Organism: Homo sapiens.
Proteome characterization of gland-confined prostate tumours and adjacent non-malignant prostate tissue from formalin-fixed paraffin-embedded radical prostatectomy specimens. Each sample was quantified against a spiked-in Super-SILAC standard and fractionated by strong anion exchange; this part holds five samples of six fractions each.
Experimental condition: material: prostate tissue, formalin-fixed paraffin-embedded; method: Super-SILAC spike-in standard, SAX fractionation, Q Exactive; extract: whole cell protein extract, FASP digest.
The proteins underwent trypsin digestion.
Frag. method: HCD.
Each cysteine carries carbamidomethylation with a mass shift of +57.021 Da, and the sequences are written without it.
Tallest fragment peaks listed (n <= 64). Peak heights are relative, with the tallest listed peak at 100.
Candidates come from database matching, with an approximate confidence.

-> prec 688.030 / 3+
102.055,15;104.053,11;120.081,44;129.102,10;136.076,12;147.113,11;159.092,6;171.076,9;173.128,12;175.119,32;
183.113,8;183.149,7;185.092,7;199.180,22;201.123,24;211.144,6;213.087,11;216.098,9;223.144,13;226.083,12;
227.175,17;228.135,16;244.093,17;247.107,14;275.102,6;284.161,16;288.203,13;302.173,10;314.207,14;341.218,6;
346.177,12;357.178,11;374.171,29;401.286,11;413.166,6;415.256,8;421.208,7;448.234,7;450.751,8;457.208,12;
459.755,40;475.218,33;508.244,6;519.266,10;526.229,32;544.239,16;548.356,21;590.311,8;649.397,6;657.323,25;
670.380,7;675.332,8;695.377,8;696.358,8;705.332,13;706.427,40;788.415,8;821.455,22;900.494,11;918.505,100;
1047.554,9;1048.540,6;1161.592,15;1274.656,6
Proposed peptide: [-17.0265]-QYVTSLLLNEPDGTFLLR - 99%
Chemical formula: C95H148N22O29 | Explained intensity: 80% | Organism: Homo sapiens | Observed mass: 2061.068 Da
Marked peaks:
102.055 imm(E)
120.081 imm(F)
136.076 imm(Y)
173.128 internal-VT-CO
175.119 y1
183.113 internal-VT-H2O
185.092 internal-PD-CO
199.180 internal-LL-CO
201.123 internal-VT
213.087 internal-PD
216.098 internal-NE-CO
226.083 internal-NE-H2O
227.175 internal-LL
228.135 internal-LN
244.093 internal-NE
247.107 a2
275.102 b2
284.161 internal-TSL-H2O
288.203 y2
302.173 internal-TSL
314.207 internal-SLL
341.218 internal-LLN
346.177 a3
357.178 internal-LNE
374.171 b3
401.286 y3
415.256 internal-TSLL
450.751 y8-H2O++
457.208 b4-H2O
459.755 y8++
475.218 b4
544.239 b5-H2O
548.356 y4
649.397 y5
657.323 b6-H2O
675.332 b6
706.427 y6
788.415 b7
821.455 y7
900.494 y8-H2O
918.505 y8
1047.554 y9
1161.592 y10